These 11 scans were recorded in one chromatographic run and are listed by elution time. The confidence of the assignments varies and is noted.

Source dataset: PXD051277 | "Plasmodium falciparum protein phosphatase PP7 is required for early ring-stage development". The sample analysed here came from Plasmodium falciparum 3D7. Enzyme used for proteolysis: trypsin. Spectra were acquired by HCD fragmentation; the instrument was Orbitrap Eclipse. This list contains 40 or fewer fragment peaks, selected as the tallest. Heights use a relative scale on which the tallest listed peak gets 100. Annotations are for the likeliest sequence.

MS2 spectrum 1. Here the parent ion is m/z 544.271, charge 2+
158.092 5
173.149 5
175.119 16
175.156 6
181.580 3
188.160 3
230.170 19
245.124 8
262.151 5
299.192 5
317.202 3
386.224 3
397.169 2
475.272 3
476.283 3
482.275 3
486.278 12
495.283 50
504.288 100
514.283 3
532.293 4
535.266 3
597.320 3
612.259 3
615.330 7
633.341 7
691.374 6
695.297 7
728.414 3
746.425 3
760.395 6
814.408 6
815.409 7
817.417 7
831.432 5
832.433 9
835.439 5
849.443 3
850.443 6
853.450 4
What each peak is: y1-NH3 = 158.09 | y1 = 175.12 | tag ion = 230.17 | y2-NH3 = 245.12 | y2 = 262.15 | b2-H3PO4 = 386.22 | b1 = 397.17 | y4 = 476.28 | parent-H3PO4++ = 495.28 | b3-H3PO4 = 514.28 | parent-H2O++ = 535.27 | b3 = 612.26 | b4-H3PO4 = 615.33 | y6 = 691.37 | b4-H2O = 695.30 | b5-H3PO4 = 728.41
Best hit: [TMT6plex]-S[Phospho]SQTISR
Reliability: good, 95%
Modified residues: a TMT 6/10/11-plex tag on the N-terminus and phosphorylation on S1

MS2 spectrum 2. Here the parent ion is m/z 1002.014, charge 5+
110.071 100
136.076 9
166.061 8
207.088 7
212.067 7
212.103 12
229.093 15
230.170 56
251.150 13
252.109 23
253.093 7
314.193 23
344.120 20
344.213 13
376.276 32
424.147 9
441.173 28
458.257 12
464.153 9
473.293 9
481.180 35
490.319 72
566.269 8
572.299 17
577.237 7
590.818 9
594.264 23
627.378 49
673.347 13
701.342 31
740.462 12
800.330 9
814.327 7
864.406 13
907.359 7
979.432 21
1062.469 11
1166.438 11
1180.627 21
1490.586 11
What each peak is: H immonium = 110.07 | Y immonium = 136.08 | internal-PN = 212.10 | internal-NN = 229.09 | tag ion = 230.17 | internal-IH = 251.15 | internal-HN = 252.11 | internal-DH = 253.09 | y3++ = 314.19 | internal-NND = 344.12 | b1 = 344.21 | y1 = 376.28 | internal-PNND = 441.17 | b2 = 458.26 | y2-NH3 = 473.29 | internal-HNND = 481.18 | y2 = 490.32 | b3 = 572.30 | y8++ = 590.82 | y3 = 627.38 | a4 = 673.35 | b4 = 701.34 | y4 = 740.46 | b5 = 864.41 | b6 = 979.43 | b7-H3PO4 = 1062.47 | y8 = 1180.63
Best hit: [TMT6plex]-NNNEYDT[Phospho]ES[Phospho]DDHADQNC[Carbamidomethyl]DIHNNDIHNNDIPNNDIHNK[TMT6plex]
Reliability: good, 90%
Modified residues: a TMT 6/10/11-plex tag on the N-terminus, phosphorylation on T7, phosphorylation on S9, carbamidomethylation on C17 and a TMT 6/10/11-plex tag on K37

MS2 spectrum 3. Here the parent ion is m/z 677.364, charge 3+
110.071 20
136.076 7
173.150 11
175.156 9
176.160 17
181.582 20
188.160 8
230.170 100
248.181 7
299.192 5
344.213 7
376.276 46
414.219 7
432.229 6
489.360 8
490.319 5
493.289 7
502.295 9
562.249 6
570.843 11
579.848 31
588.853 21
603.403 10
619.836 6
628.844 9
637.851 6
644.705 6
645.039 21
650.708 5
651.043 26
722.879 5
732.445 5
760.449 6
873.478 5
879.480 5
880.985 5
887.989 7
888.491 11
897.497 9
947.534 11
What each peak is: tag ion = 230.17 | y1 = 376.28 | b2-H3PO4 = 414.22 | y2 = 489.36 | b5-H3PO4++ = 493.29 | y3 = 603.40 | parent-H3PO4+++ = 644.71 | y4 = 732.45 | y6 = 947.53
Best hit: [TMT6plex]-S[Phospho]DK[TMT6plex]VDNTENIK[TMT6plex]
Reliability: good, 85%
Next best: [TMT6plex]-SDK[TMT6plex]VDNT[Phospho]ENIK[TMT6plex] (speculative, 15%)
Localization is not certain.
Modified residues: a TMT 6/10/11-plex tag on the N-terminus, phosphorylation on S1, a TMT 6/10/11-plex tag on K3 and a TMT 6/10/11-plex tag on K11

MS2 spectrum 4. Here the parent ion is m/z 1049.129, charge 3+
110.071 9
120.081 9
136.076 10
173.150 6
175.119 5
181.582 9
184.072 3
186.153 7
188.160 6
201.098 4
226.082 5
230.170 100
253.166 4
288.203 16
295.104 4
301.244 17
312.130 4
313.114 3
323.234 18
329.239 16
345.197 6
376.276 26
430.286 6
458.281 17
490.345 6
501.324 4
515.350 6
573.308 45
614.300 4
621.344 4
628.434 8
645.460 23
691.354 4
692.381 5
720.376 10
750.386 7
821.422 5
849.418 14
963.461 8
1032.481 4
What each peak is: F immonium = 120.08 | Y immonium = 136.08 | tag ion = 230.17 | a1 = 301.24 | y3++ = 323.23 | b1 = 329.24 | y1 = 376.28 | a2 = 430.29 | b2 = 458.28 | y2-NH3 = 515.35 | b3 = 573.31 | y3-NH3 = 628.43 | y3 = 645.46 | a4 = 692.38 | b4 = 720.38 | a5 = 821.42 | b5 = 849.42 | b6 = 963.46 | b7-H3PO4 = 1032.48
Best hit: [TMT6plex]-VEDFENS[Phospho]QNDYDC[Carbamidomethyl]TEETDIRK[TMT6plex]
Reliability: speculative, 35%
Next best: [TMT6plex]-VEDFENSQNDY[Phospho]DC[Carbamidomethyl]TEETDIRK[TMT6plex] (speculative, 25%); [TMT6plex]-VEDFENSQNDYDC[Carbamidomethyl]TEET[Phospho]DIRK[TMT6plex] (speculative, 15%); [TMT6plex]-VEDFENSQNDYDC[Carbamidomethyl]T[Phospho]EETDIRK[TMT6plex] (speculative, 15%)
Localization is not certain.

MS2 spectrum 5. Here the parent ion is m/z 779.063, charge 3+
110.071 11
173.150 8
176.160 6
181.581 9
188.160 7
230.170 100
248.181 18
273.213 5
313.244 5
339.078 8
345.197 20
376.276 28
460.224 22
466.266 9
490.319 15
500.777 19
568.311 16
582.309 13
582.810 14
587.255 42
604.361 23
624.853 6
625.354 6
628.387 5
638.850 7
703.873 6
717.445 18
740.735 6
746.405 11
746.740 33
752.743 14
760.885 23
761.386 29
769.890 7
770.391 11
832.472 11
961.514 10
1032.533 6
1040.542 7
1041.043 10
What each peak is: tag ion = 230.17 | b1 = 345.20 | y1 = 376.28 | b2 = 460.22 | b4++ = 466.27 | y2 = 490.32 | b5-H3PO4++ = 500.78 | b6-H3PO4++ = 582.31 | b6-H3PO4++ isotope = 582.81 | y3 = 604.36 | b7-H3PO4++ = 638.85 | y4 = 717.45 | parent-H3PO4+++ = 746.41 | b9-H3PO4++ = 760.89 | b9-H3PO4++ isotope = 761.39 | y5 = 832.47 | y6 = 961.51
Best hit: [TMT6plex]-DDK[TMT6plex]NS[Phospho]YLEDINNK[TMT6plex]
Reliability: firm, 99%
Modified residues: a TMT 6/10/11-plex tag on the N-terminus, a TMT 6/10/11-plex tag on K3, phosphorylation on S5 and a TMT 6/10/11-plex tag on K13

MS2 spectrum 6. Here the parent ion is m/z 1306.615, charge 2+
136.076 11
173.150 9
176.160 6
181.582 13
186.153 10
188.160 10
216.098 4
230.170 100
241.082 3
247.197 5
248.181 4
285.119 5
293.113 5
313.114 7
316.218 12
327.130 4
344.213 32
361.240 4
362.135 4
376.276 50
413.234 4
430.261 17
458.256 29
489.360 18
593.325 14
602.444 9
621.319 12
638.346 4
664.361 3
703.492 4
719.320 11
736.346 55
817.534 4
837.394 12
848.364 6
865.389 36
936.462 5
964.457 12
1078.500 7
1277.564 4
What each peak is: Y immonium = 136.08 | internal-NT = 216.10 | tag ion = 230.17 | a1 = 316.22 | b1 = 344.21 | y1 = 376.28 | a2 = 430.26 | b2 = 458.26 | y2 = 489.36 | a3 = 593.33 | y3 = 602.44 | b3 = 621.32 | y4 = 703.49 | b4-NH3 = 719.32 | b4 = 736.35 | y5 = 817.53 | a5 = 837.39 | b5-NH3 = 848.36 | b5 = 865.39 | a6 = 936.46 | b6 = 964.46 | b7 = 1078.50
Best hit: [TMT6plex]-NNYDEVNSEY[Phospho]EENTLIK[TMT6plex]
Reliability: fair, 75%
Next best: [TMT6plex]-NNYDEVNS[Phospho]EYEENTLIK[TMT6plex] (speculative, 20%)
Localization is not certain.

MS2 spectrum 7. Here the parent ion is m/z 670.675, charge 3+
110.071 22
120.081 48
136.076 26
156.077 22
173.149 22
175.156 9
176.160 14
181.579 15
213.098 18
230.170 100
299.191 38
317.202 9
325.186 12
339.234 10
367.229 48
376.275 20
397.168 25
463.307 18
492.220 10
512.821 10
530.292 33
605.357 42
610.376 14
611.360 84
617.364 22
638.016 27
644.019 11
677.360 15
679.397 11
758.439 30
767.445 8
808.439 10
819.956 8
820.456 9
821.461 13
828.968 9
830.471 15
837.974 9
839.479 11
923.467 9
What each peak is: F immonium = 120.08 | tag ion = 230.17 | y1 = 376.28 | b1 = 397.17 | y2 = 463.31 | y3 = 610.38 | parent-H3PO4+++ = 638.02 | y4-H3PO4 = 679.40 | y11-H3PO4++ = 758.44 | y5-H3PO4 = 808.44 | y6-H3PO4 = 923.47
Best hit: [TMT6plex]-S[Phospho]PLLLRDES[Phospho]FSK[TMT6plex]
Reliability: firm, 99%
Modified residues: a TMT 6/10/11-plex tag on the N-terminus, phosphorylation on S1, phosphorylation on S9 and a TMT 6/10/11-plex tag on K12

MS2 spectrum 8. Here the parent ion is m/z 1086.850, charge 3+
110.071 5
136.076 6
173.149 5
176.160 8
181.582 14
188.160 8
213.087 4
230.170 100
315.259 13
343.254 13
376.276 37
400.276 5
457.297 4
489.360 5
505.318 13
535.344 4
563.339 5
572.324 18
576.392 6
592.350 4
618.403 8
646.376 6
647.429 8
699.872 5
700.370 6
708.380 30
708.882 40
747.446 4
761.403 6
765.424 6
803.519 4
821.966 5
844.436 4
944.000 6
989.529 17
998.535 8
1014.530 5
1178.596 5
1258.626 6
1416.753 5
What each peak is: Y immonium = 136.08 | tag ion = 230.17 | a1 = 315.26 | b1 = 343.25 | y1 = 376.28 | b2 = 457.30 | y2 = 505.32 | b3 = 572.32 | y3 = 618.40 | b8-NH3++ = 699.87 | b8-NH3++ isotope = 700.37 | b8++ = 708.38 | b8++ isotope = 708.88 | y4 = 747.45
Best hit: [TMT6plex]-LNDK[TMT6plex]EQNDILEDY[Phospho]S[Phospho]SEEIEK[TMT6plex]
Reliability: speculative, 30%
Next best: [TMT6plex]-LNDK[TMT6plex]EQNDILEDYS[Phospho]S[Phospho]EEIEK[TMT6plex] (speculative, 30%); [TMT6plex]-LNDK[TMT6plex]EQNDILEDY[Phospho]SS[Phospho]EEIEK[TMT6plex] (speculative, 25%)
Localization is not certain.

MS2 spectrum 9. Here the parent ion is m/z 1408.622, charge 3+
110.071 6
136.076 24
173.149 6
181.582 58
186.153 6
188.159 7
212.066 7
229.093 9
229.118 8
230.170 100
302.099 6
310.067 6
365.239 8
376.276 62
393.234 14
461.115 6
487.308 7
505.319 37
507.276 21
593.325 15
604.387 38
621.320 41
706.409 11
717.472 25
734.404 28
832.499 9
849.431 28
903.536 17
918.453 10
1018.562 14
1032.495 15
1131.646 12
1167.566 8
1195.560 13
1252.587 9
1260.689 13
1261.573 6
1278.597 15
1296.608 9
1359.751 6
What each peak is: Y immonium = 136.08 | internal-NN = 229.09 | internal-ID = 229.12 | tag ion = 230.17 | internal-DAD = 302.10 | a1 = 365.24 | y1 = 376.28 | b1 = 393.23 | internal-DDDD = 461.12 | y2-H2O = 487.31 | y2 = 505.32 | b2 = 507.28 | a3 = 593.33 | y3 = 604.39 | b3 = 621.32 | a4 = 706.41 | y4 = 717.47 | b4 = 734.40 | y5 = 832.50 | b5 = 849.43 | y6 = 903.54 | b6-H3PO4 = 918.45 | y7 = 1018.56 | b7-H3PO4 = 1032.50 | y8 = 1131.65 | b8-H3PO4 = 1195.56 | y9 = 1260.69 | b9-H3PO4 = 1296.61 | y10 = 1359.75
Best hit: [TMT6plex]-YNNIDS[Phospho]NYTIYNNNNDDDDDYVELDADIVEK[TMT6plex]
Reliability: firm, 98%
Modified residues: a TMT 6/10/11-plex tag on the N-terminus, phosphorylation on S6 and a TMT 6/10/11-plex tag on K31

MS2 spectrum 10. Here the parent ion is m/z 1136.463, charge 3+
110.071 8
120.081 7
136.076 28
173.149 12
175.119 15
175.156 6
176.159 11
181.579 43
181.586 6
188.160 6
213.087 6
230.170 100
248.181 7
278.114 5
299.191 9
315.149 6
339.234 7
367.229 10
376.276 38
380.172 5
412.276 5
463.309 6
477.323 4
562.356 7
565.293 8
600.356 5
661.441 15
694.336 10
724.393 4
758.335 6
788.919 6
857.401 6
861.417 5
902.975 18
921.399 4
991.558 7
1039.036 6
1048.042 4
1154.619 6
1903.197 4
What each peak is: H immonium = 110.07 | F immonium = 120.08 | Y immonium = 136.08 | y1 = 175.12 | tag ion = 230.17 | b3++ = 315.15 | a1 = 339.23 | b1 = 367.23 | b3-CH4SO = 565.29 | y5 = 661.44 | b4-CH4SO = 694.34 | b4 = 758.34 | b5-CH4SO = 857.40 | b5 = 921.40 | y8 = 991.56 | y9 = 1154.62
Best hit: [TMT6plex]-HM[Oxidation]DEYY[Phospho]NNDTDDT[Phospho]SFYNTDFLLIR
Reliability: speculative, 15%
Next best: [TMT6plex]-HM[Oxidation]DEYY[Phospho]NNDTDDTS[Phospho]FYNTDFLLIR (speculative, 15%); [TMT6plex]-HM[Oxidation]DEYY[Phospho]NNDT[Phospho]DDTSFYNTDFLLIR (speculative, 15%); [TMT6plex]-HM[Oxidation]DEYYNNDT[Phospho]DDTS[Phospho]FYNTDFLLIR (speculative, 15%); anything else (tentative, 40%)
Localization is not certain.

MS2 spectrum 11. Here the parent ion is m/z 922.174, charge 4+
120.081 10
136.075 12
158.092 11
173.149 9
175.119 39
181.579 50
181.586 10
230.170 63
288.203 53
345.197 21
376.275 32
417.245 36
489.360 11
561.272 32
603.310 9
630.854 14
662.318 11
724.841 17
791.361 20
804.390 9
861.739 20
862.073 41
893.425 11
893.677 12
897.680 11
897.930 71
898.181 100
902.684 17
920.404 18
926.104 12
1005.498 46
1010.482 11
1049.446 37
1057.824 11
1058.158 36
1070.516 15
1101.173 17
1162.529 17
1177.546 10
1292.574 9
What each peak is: F immonium = 120.08 | Y immonium = 136.08 | y1-NH3 = 158.09 | y1 = 175.12 | tag ion = 230.17 | y2 = 288.20 | b1 = 345.20 | y3 = 417.25 | b3 = 561.27 | y5 = 603.31 | b4 = 662.32 | y13-H3PO4++ = 724.84 | b5 = 791.36 | b18+++ = 804.39 | b20+++ = 861.74 | b20+++ isotope = 862.07 | parent-H3PO4++++ = 897.68 | b6 = 920.40 | y9-H3PO4 = 1005.50 | b7 = 1049.45 | b16++ = 1070.52 | b8 = 1162.53 | y11-H3PO4 = 1177.55 | y12-H3PO4 = 1292.57
Best hit: [TMT6plex]-DTDTEEELIEAFRVFDRDGDGYIS[Phospho]ADELR
Reliability: firm, 99%
Modified residues: a TMT 6/10/11-plex tag on the N-terminus and phosphorylation on S24